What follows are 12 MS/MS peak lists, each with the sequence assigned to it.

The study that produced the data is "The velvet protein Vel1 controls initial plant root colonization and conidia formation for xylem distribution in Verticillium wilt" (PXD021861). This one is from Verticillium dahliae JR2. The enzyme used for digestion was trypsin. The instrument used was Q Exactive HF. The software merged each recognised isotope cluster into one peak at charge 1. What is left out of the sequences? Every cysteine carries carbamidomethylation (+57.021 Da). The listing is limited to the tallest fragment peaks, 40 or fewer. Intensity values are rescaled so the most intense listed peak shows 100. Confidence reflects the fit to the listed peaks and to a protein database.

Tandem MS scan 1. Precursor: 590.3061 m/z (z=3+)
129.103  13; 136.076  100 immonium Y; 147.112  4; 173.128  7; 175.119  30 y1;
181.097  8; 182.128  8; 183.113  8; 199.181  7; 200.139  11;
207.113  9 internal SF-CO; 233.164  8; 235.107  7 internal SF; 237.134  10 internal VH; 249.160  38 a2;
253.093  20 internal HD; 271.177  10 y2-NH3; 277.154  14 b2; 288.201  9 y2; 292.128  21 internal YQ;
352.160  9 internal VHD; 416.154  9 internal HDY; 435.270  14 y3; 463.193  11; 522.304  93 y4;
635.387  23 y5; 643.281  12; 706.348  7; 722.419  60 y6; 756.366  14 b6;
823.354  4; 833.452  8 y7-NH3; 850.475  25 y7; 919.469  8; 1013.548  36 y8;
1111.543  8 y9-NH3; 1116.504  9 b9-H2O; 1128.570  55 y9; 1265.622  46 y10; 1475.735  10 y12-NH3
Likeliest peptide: IYQVHDYQSISFLR
Posterior probability: 0.99
Could also be: n/a
Molecular formula: C82H121N21O23
Theoretical neutral mass: 1767.8944 Da
Error: +1.2 ppm
Stretches of unproven order: I1-Y2, Q3-V4

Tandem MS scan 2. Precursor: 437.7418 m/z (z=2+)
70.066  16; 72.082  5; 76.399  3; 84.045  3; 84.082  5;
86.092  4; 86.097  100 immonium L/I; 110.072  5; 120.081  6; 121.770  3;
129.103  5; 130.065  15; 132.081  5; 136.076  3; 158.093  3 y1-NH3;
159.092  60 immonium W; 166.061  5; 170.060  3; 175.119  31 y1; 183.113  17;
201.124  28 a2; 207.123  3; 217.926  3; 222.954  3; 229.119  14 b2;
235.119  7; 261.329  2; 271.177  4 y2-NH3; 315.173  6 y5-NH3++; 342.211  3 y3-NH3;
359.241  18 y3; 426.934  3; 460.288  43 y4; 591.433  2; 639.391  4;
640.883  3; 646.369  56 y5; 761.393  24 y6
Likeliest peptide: LDWTALR
Posterior probability: 0.99
Could also be: n/a
Molecular formula: C40H63N11O11
Theoretical neutral mass: 873.4709 Da
Error: -2.1 ppm
Stretches of unproven order: A5-L6

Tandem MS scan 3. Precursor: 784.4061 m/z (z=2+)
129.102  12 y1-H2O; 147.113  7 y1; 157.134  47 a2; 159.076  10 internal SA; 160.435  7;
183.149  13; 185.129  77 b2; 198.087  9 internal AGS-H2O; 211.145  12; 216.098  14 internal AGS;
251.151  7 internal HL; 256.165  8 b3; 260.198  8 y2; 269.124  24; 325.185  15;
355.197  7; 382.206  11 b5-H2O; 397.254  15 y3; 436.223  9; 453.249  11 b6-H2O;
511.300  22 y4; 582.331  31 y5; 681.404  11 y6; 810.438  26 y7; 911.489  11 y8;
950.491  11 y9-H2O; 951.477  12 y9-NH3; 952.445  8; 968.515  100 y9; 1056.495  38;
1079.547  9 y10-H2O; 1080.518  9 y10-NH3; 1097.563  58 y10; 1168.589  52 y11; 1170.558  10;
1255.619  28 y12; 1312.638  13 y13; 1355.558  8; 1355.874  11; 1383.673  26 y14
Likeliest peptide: LAAGSAEGTEVANHLK
Posterior probability: 0.99
Could also be: n/a
Molecular formula: C66H110N20O24
Theoretical neutral mass: 1566.8002 Da
Error: -1.6 ppm
Stretches of unproven order: L1-A2

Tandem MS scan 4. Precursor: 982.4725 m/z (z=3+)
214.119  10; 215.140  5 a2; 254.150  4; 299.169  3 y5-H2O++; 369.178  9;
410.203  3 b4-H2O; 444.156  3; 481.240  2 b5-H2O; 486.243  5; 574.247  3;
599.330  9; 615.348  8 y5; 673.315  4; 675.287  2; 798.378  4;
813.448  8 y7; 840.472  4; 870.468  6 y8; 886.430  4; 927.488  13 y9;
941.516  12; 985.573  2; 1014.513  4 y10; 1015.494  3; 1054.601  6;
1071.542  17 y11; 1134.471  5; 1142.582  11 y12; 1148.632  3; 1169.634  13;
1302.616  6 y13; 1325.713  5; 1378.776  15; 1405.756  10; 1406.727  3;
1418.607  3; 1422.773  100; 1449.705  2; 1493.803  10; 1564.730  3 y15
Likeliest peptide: EIGQASLPSHTFIDFCAGSGGPTPTIER
Posterior probability: 0.90
Could also be: n/a
Molecular formula: C128H197N35O43S
Theoretical neutral mass: 2944.4025 Da
Error: -2.3 ppm
Stretches of unproven order: E1-I13, D14-F15, P22-T23, P24-R28

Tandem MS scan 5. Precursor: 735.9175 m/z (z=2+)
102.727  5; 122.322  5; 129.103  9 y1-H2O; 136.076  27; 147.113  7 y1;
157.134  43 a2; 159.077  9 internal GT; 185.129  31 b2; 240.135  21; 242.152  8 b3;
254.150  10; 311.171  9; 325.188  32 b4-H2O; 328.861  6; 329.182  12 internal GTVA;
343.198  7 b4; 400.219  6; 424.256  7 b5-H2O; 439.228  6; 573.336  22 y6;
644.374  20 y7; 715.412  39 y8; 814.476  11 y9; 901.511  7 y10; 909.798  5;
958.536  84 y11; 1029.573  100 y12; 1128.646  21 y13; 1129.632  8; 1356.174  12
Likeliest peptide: AIGTVAGSVAAGAQAVK
Posterior probability: 0.99
Could also be: n/a
Molecular formula: C63H111N19O21
Theoretical neutral mass: 1469.8202 Da
Error: +0.2 ppm
Stretches of unproven order: A1-I2, G12-V16

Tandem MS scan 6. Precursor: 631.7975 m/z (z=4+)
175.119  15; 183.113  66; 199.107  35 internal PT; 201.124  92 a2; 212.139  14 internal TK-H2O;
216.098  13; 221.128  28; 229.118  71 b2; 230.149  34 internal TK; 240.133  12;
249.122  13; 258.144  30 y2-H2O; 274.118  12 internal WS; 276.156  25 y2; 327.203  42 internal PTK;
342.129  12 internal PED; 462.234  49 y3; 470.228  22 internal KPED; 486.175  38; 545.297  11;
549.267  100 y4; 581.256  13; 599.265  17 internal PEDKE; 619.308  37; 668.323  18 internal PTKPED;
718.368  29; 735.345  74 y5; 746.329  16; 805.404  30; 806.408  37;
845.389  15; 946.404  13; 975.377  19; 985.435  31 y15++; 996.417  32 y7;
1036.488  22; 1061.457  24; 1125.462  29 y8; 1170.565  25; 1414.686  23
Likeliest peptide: LDPTKPEDKEFVENM(ox)WSWEK
Posterior probability: 0.90
Could also be: n/a
Molecular formula: C114H166N26O37S
Theoretical neutral mass: 2523.1628 Da
Error: -0.8 ppm
Stretches of unproven order: L1-D2, P3-K5, P6-V12, N14-M15, E19-K20

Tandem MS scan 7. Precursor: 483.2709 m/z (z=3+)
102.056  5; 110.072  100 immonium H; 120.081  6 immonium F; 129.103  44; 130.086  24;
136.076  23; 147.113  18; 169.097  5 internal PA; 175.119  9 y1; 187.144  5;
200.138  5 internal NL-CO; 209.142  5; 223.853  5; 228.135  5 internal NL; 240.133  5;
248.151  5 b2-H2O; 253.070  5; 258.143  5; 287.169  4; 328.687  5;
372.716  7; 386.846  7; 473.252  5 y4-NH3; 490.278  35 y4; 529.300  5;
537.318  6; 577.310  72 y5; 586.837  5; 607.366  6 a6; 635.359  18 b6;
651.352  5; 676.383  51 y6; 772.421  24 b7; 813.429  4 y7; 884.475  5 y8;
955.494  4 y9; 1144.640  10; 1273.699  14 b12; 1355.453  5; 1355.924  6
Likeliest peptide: HKNLAAHVSPAFR
Posterior probability: 0.98
Could also be: n/a
Molecular formula: C65H102N22O16
Theoretical neutral mass: 1446.7844 Da
Error: +4.5 ppm
Stretches of unproven order: H1-L4, P10-F12

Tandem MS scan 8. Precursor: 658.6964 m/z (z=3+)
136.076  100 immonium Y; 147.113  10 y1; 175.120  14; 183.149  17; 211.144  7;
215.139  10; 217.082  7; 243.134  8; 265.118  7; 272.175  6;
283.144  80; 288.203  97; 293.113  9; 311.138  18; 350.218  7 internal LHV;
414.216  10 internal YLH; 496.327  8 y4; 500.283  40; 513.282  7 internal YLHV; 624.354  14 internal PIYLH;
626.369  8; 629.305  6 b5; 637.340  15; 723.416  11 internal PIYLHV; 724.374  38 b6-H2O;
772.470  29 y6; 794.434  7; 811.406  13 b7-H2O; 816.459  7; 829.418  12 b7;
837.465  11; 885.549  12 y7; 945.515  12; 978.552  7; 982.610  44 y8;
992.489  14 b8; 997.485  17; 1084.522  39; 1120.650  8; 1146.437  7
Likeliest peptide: KHSEFISYPIYLHVLK
Posterior probability: 0.90
Could also be: n/a
Molecular formula: C96H144N22O23
Theoretical neutral mass: 1973.0775 Da
Error: -5.1 ppm
Stretches of unproven order: K1-F5, I6-S7, Y11-L12, H13-L15

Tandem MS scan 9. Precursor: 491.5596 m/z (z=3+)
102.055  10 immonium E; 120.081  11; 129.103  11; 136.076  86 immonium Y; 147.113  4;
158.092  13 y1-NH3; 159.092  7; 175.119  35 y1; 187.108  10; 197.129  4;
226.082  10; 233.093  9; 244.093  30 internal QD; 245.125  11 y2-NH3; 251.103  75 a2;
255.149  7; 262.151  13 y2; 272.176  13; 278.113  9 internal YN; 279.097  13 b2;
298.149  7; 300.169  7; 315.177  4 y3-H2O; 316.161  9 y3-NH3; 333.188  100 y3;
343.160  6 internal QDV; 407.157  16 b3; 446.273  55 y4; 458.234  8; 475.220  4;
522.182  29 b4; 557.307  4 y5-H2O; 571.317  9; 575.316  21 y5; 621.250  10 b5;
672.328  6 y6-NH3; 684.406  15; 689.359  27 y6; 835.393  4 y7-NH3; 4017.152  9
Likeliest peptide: DYQDVYNEIASR
Posterior probability: 0.99
Could also be: n/a
Molecular formula: C63H93N17O24
Theoretical neutral mass: 1471.6579 Da
Error: -0.7 ppm
Stretches of unproven order: D1-Y2

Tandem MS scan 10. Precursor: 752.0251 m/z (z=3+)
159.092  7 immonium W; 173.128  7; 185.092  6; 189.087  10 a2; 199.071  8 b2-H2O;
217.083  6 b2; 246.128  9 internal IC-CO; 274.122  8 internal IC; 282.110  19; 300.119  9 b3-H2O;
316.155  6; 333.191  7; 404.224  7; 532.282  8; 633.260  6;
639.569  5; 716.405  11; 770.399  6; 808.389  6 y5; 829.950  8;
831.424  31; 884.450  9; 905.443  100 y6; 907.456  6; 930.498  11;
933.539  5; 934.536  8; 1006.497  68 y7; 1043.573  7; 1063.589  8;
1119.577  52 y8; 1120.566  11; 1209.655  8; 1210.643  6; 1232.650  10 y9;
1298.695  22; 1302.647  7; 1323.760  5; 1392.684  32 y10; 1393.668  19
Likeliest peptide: DTTEGSSAICILTPWYHFR
Posterior probability: 0.90
Could also be: n/a
Molecular formula: C101H148N26O31S
Theoretical neutral mass: 2253.0525 Da
Error: +0.5 ppm
Stretches of unproven order: D1-T2, T3-I9, W15-R19

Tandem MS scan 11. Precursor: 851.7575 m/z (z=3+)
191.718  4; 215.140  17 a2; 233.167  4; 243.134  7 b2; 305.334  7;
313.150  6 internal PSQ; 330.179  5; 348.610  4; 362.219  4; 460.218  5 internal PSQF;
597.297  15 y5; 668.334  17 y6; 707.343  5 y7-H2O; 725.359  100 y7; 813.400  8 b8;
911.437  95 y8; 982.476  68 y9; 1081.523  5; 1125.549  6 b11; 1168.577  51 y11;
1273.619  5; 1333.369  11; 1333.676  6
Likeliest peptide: EILSSGPEPSQFISVAWGASSTFR
Posterior probability: 0.90
Could also be: n/a
Molecular formula: C115H173N29O37
Theoretical neutral mass: 2552.2547 Da
Error: -1.6 ppm
Stretches of unproven order: E1-I2, L3-E8, P9-Q11, F12-I13, S14-V15, S20-R24

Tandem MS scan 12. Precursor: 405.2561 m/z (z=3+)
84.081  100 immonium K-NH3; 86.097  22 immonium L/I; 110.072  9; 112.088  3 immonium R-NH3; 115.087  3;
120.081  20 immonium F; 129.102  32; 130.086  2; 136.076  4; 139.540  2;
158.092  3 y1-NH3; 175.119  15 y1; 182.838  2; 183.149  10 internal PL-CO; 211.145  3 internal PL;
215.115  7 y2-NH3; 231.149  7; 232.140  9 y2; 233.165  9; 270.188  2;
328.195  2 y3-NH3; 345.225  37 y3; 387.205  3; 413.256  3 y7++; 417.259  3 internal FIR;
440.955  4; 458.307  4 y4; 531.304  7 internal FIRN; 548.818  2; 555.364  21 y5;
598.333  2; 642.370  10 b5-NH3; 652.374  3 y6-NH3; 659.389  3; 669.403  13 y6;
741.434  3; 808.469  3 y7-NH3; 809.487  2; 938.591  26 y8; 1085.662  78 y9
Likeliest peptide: KFIRNPLLGR
Posterior probability: 0.99
Could also be: n/a
Molecular formula: C56H96N18O12
Theoretical neutral mass: 1212.7455 Da
Error: +0.8 ppm
Stretches of unproven order: none